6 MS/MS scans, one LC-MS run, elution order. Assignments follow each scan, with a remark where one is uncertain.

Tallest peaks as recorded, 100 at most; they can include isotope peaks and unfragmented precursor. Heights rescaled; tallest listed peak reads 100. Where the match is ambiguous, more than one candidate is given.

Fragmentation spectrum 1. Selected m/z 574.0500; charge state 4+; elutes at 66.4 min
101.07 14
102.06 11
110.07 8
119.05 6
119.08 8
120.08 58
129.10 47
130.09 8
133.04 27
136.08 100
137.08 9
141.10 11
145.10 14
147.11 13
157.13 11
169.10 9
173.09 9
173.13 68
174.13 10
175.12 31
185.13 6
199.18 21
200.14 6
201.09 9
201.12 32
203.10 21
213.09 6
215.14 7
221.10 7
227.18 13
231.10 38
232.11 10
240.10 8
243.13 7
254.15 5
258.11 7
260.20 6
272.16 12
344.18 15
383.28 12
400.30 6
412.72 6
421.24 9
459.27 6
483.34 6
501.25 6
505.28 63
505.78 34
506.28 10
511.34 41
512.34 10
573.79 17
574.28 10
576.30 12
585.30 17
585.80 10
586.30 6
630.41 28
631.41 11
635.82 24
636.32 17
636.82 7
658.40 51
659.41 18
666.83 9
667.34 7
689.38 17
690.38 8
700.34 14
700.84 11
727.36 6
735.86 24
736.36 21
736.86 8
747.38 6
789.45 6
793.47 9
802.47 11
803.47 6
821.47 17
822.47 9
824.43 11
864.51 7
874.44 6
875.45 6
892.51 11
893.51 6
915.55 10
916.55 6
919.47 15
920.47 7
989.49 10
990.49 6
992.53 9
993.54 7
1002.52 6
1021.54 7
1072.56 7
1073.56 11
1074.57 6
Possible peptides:
  RLLQFYAETC[Carbamidomethyl]PAPERGGAVR as its M+2 isotope, 0.99
Calculated monoisotopic mass: 2290.1641 Da; Stretches of unproven order: R1-L3, P11-A12, P13-R15, G16-V19
Explained peaks:
y1: 175.12
y5: 459.27
y8 2+: 421.24
y10 2+: 505.28
y11 2+: 585.30
y12 2+: 635.82
y13 2+: 700.34
y14 2+: 735.86
b3: 383.28
b4: 511.34
b5: 658.40
b6: 821.47
b7: 892.51
b8: 1021.54
y8-NH3: 824.43
y8-NH3 2+: 412.72
y10-NH3: 992.53
a4: 483.34
a5: 630.41
a6: 793.47
a7: 864.51
int(PA-CO): 141.10
int(PA): 169.10
int(AE-CO): 173.09
int(LL-CO): 199.18
int(AE): 201.09
int(ET-CO): 203.10
int(ET-H2O): 213.09
int(LL): 227.18
int(ET): 231.10
imm(Q): 101.07
imm(E): 102.06
imm(F): 120.08
imm(C(cam)): 133.04
imm(Y): 136.08
imm(Y) M+1: 137.08
y10 2+ M+1: 505.78
y10 2+ M+2: 506.28
b4 M+1: 512.34
y11 2+ M+1: 585.80
y11 2+ M+2: 586.30
a5 M+1: 631.41
y12 2+ M+1: 636.32
y12 2+ M+2: 636.82
b5 M+1: 659.41
y13 2+ M+1: 700.84
y14 2+ M+1: 736.36
y14 2+ M+2: 736.86
b6 M+1: 822.47
b7 M+1: 893.51
y10-NH3 M+1: 993.54

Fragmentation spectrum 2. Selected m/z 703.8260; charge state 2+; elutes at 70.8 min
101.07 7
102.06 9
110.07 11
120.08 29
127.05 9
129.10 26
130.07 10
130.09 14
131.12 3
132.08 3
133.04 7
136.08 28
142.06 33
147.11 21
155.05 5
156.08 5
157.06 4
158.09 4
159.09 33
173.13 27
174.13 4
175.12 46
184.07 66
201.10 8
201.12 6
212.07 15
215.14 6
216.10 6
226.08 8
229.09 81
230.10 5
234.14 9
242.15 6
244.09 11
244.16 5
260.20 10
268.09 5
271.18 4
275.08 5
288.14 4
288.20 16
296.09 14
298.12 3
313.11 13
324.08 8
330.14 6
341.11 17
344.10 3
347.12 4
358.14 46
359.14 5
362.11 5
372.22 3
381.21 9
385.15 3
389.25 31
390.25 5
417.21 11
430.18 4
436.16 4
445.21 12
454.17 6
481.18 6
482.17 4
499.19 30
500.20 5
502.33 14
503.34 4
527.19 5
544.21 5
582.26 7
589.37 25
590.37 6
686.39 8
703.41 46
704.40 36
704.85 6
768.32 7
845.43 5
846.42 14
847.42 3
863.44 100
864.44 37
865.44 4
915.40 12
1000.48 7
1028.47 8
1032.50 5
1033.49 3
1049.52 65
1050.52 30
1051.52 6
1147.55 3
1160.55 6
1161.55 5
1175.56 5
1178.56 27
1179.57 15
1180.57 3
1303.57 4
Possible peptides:
  [Carbamidomethyl]-GNEWC[Carbamidomethyl]NSLTIR, 0.55
Explained peaks:
y1: 175.12
y2: 288.20
y3: 389.25
y4: 502.33
y5: 589.37
y7: 863.44
y8: 1049.52
y9: 1178.56
b2: 229.09
b3: 358.14
b4: 544.21
y1-NH3: 158.09
y2-NH3: 271.18
y3-NH3: 372.22
y6-NH3: 686.39
y7-H2O: 845.43
y7-NH3: 846.42
y8-NH3: 1032.50
y9-H2O: 1160.55
b2-NH3: 212.07
b3-NH3: 341.11
b4-NH3: 527.19
a2: 201.10
a3: 330.14
int(SL-CO): 173.13
int(SL): 201.12
int(LT): 215.14
int(NE-CO): 216.10
int(NE-H2O): 226.08
int(NE): 244.09
int(C[Carbamidomethyl]N): 275.08
int(C[Carbamidomethyl]NS-H2O): 344.10
int(WC[Carbamidomethyl]): 347.12
int(C[Carbamidomethyl]NS): 362.11
imm(E): 102.06
imm(C(cam)): 133.04
imm(W): 159.09
int(SL-CO) M+1: 174.13
b2 M+1: 230.10
b3 M+1: 359.14
y3 M+1: 390.25
y4 M+1: 503.34
y5 M+1: 590.37
y7-NH3 M+1: 847.42
y7 M+1: 864.44
y7 M+2: 865.44
y8-NH3 M+1: 1033.49
y8 M+1: 1050.52
y9-H2O M+1: 1161.55
y9 M+1: 1179.57
y9 M+2: 1180.57

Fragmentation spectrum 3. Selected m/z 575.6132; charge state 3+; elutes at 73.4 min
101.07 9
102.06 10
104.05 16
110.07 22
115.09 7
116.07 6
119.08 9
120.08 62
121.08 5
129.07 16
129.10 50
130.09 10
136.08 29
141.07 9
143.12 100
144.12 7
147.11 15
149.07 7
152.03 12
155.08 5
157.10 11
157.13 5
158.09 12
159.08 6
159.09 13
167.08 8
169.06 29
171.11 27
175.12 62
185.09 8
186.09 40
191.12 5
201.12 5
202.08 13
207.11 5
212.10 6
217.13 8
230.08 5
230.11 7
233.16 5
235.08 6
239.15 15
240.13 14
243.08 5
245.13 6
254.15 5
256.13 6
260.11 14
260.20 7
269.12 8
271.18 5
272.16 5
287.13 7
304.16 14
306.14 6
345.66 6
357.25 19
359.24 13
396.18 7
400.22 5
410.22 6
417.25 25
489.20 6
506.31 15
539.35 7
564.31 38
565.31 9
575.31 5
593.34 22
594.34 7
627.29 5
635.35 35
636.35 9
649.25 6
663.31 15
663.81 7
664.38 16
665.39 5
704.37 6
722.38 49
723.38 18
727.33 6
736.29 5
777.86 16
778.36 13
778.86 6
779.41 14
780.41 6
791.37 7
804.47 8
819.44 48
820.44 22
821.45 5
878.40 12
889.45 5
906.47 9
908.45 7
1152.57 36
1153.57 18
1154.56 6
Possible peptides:
  GITQGPNESPSAFLER plus a sodium ion in place of a proton (+21.982 Da), site not determined, 0.90
Explained peaks:
y1: 175.12
y2: 304.16
y3: 417.25
y4: 564.31
y5: 635.35
y6: 722.38
y7: 819.44
y7 2+: 410.22
y8: 906.47
y12 2+: 663.31
y13 2+: 727.33
y14 2+: 777.86
b2: 171.11
b3: 272.16
b4: 400.22
y1-NH3: 158.09
y2-NH3: 287.13
y6-H2O: 704.37
b3-H2O: 254.15
a2: 143.12
int(SA-H2O): 141.07
int(GP): 155.08
int(SP-CO): 157.10
int(SA): 159.08
int(SP-H2O): 167.08
int(SP): 185.09
int(QG): 186.09
int(PN): 212.10
int(TQ): 230.11
int(PSA): 256.13
int(GPN): 269.12
int(SAF): 306.14
imm(Q): 101.07
imm(E): 102.06
imm(F): 120.08
imm(F) M+1: 121.08
a2 M+1: 144.12
y4 M+1: 565.31
y5 M+1: 636.35
y12 2+ M+1: 663.81
y6 M+1: 723.38
y14 2+ M+1: 778.36
y14 2+ M+2: 778.86
y7 M+1: 820.44
y7 M+2: 821.45

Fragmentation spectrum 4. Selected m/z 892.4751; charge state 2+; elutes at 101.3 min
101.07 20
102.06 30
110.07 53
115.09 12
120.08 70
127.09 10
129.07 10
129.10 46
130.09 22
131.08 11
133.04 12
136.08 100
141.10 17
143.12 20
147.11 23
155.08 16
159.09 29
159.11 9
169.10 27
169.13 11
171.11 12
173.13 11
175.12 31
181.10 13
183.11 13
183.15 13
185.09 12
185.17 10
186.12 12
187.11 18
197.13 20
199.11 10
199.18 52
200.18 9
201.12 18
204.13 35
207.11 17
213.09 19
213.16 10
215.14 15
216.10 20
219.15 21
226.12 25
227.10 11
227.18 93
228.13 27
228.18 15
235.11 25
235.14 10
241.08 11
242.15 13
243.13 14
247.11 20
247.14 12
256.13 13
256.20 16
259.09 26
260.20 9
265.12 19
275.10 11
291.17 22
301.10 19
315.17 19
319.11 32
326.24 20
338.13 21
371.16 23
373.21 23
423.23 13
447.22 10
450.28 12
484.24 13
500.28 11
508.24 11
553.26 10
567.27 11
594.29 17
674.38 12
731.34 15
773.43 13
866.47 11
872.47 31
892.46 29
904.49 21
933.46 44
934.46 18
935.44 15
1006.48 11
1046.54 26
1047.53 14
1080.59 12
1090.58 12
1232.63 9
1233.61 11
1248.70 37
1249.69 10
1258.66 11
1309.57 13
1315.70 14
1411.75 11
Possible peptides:
  QPEIGPASVMVGNLVSGK as its M+1 isotope, 0.99
Calculated monoisotopic mass: 1781.9346 Da; Stretches of unproven order: Q1-P2, E3-I4, P6-A7, S8-V9, M10-V11, G12-V15
Explained peaks:
y1: 147.11
y2: 204.13
y3: 291.17
y7: 674.38
y9: 904.49
y11: 1090.58
y13: 1258.66
y14: 1315.70
b2: 226.12
y1-H2O: 129.10
y1-NH3: 130.09
y2-H2O: 186.12
y2-NH3: 187.11
y4-NH3: 373.21
y15-NH3: 1411.75
b3-NH3: 338.13
b5-NH3: 508.24
a1: 101.07
imm(E): 102.06

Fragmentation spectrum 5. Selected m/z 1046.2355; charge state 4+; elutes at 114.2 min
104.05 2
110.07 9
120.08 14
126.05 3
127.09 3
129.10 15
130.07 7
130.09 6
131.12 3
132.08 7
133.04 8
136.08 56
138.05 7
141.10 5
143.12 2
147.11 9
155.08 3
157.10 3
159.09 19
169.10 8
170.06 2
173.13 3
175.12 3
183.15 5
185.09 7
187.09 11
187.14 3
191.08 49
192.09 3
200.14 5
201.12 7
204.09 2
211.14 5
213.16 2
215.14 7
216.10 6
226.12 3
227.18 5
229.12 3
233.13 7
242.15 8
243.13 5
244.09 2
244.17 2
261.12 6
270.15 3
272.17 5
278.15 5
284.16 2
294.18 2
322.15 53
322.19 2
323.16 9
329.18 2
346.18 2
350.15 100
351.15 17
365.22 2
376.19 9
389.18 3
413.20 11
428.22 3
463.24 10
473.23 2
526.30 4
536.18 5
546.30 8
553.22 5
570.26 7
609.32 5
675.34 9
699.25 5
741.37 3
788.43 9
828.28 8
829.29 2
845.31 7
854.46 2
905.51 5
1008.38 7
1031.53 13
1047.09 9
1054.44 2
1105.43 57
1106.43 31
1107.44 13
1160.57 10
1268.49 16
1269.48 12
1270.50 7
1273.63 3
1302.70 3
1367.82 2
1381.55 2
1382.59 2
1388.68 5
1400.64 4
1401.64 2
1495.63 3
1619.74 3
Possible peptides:
  YWIQGDSESEAHLLDSKVPSVELTNLYPYC[Carbamidomethyl]DYEMK as its M+2 isotope, 0.85
Calculated monoisotopic mass: 4178.9129 Da; Stretches of unproven order: Y1-W2, Q4-T24, N25-L26, C30-D31, Y32-E33
Explained peaks:
y1: 147.11
y2: 278.15
y4: 570.26
y6: 845.31
y7: 1008.38
y8: 1105.43
y8 2+: 553.22
y9: 1268.49
y11: 1495.63
b2: 350.15
b3: 463.24
y1-H2O: 129.10
y1-NH3: 130.09
y2-NH3: 261.12
y3-H2O: 389.18
y6-NH3: 828.28
a2: 322.15
int(PS-CO): 157.10
int(PS): 185.09
int(LT-CO): 187.14
int(LD-CO): 201.12
int(LT): 215.14
int(TN): 216.10
int(LL): 227.18
int(LD): 229.12
int(IQ): 242.15
int(EL): 243.13
int(VPS): 284.16
int(LTN): 329.18
int(PSVE): 413.20
int(PYC[Carbamidomethyl]D): 536.18
int(PYC[Carbamidomethyl]DY): 699.25
imm(M): 104.05
imm(H): 110.07
imm(C(cam)): 133.04
imm(Y): 136.08
imm(W): 159.09
a2 M+1: 323.16
b2 M+1: 351.15
y6-NH3 M+1: 829.29
y8 M+1: 1106.43
y8 M+2: 1107.44
y9 M+1: 1269.48
y9 M+2: 1270.50

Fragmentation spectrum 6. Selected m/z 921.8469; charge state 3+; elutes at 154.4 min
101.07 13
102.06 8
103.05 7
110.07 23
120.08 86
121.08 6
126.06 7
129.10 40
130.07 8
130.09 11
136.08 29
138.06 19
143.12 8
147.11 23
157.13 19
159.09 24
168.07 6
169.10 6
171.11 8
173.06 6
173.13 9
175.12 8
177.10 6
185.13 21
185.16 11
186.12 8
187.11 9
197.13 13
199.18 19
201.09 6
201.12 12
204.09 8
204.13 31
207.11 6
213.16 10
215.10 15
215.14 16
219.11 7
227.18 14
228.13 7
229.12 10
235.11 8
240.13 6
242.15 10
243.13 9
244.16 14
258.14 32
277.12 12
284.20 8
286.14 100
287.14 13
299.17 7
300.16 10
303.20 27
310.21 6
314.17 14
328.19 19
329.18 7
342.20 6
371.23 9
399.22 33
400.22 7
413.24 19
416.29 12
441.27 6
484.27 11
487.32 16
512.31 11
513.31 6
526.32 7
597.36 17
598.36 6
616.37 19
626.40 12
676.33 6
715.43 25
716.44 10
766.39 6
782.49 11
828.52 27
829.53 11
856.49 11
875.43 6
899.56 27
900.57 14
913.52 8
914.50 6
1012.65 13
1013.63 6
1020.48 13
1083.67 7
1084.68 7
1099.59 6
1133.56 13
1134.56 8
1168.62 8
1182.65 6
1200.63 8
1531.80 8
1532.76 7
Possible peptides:
  DGLILTSRGPGTSFEFALAIVEALVGK as its M+2 isotope, 0.99
Calculated monoisotopic mass: 2760.5062 Da; Stretches of unproven order: D1-G2, T6-R8, P10-T12, S13-E15
Explained peaks:
y1: 147.11
y2: 204.13
y3: 303.20
y4: 416.29
y5: 487.32
y5 2+: 244.16
y6: 616.37
y7: 715.43
y8: 828.52
y9: 899.56
y10: 1012.65
y11: 1083.67
b2: 173.06
b3: 286.14
b4: 399.22
b5: 512.31
b8: 856.49
b9: 913.52
b12: 1168.62
b15 2+: 766.39
b17 2+: 875.43
y1-H2O: 129.10
y1-NH3: 130.09
y2-H2O: 186.12
y2-NH3: 187.11
a3: 258.14
a4: 371.23
int(GL-CO): 143.12
int(AL-CO): 157.13
int(GL): 171.11
int(AL): 185.13
int(IV-CO): 185.16
int(LT-H2O): 197.13
int(LI-CO): 199.18
int(EA): 201.09
int(VE-CO): 201.12
int(SF-CO): 207.11
int(IV): 213.16
int(LT): 215.14
int(FA): 219.11
int(LI): 227.18
int(VE): 229.12
int(SF): 235.11
int(FE): 277.12
int(GLI): 284.20
int(VEA): 300.16
int(EAL): 314.17
int(IVE): 342.20
int(AIVE): 413.24
imm(E): 102.06
imm(F): 120.08
imm(F) M+1: 121.08
b3 M+1: 287.14
b4 M+1: 400.22
y7 M+1: 716.44
y8 M+1: 829.53
y9 M+1: 900.57
y11 M+1: 1084.68

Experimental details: Organisms in this study: Homo sapiens and Mus musculus. The study profiles the proteome of exosomes and exomeres from cancer cell lines, tissue explants, plasma and other bodily fluids to find pan-exosome markers and cancer-specific exosomal protein biomarkers. The sample: strain: Pan02 (pancreatic cancer cell line); material: exosomes from cell culture supernatant; extract: sequential ultracentrifugation, tryptic digest. The sample was digested using trypsin. Fragmentation mode: HCD.